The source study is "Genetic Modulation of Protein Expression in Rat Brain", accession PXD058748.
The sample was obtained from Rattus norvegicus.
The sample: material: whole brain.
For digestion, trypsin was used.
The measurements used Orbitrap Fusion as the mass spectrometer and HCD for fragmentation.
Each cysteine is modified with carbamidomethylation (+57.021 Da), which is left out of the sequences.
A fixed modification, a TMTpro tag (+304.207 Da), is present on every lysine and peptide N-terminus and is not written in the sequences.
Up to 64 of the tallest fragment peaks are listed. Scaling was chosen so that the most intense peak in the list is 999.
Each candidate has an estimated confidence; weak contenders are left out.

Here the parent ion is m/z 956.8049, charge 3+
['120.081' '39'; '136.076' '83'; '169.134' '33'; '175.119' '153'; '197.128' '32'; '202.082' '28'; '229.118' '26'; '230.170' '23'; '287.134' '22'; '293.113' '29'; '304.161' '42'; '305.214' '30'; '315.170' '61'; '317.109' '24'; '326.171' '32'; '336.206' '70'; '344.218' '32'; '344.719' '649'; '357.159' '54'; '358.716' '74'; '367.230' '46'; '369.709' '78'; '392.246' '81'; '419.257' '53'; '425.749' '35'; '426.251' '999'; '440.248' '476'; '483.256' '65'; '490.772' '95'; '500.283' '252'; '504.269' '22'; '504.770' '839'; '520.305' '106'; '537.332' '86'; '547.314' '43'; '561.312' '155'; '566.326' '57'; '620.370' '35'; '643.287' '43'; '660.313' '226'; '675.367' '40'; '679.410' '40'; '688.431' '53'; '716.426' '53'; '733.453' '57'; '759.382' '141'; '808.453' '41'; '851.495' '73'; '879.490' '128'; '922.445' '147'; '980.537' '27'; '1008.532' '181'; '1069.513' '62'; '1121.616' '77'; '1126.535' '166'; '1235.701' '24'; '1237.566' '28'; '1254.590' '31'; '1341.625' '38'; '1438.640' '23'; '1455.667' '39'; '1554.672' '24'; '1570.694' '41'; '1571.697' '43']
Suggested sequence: SQM[Oxidation]IYEIIDNSQGFYVCPVER
Estimated probability: 0.99
Formula: C120[13C]7H195N29[15N]2O40S2 | Precursor error: +4.7 ppm | Matched intensity: 35% | Cleavages seen: 14 of 20 | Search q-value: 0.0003
Fragment assignments: 500.283 y4; 660.313 y5; 1008.532 b6-CH4SO; 1126.535 y9; 175.119 y1; 922.445 y7; 759.382 y6; 879.490 b5-CH4SO; 520.305 b2; 136.076 Y immonium; 392.246 b1; 1121.616 b7-CH4SO; 483.256 y4-NH3; 1069.513 y8; 357.159 internal-VCP; 716.426 b4-CH4SO; 643.287 y5-NH3; 1571.697 y13 iso1; 304.161 y2; 1570.694 y13; 1455.667 y12; 120.081 F immonium; 1341.625 y11; 326.171 internal-PVE; 1254.590 y10; 305.214 tag ion; 1237.566 y10-NH3; 317.109 internal-DNS; 1438.640 y12-NH3; 287.134 y2-NH3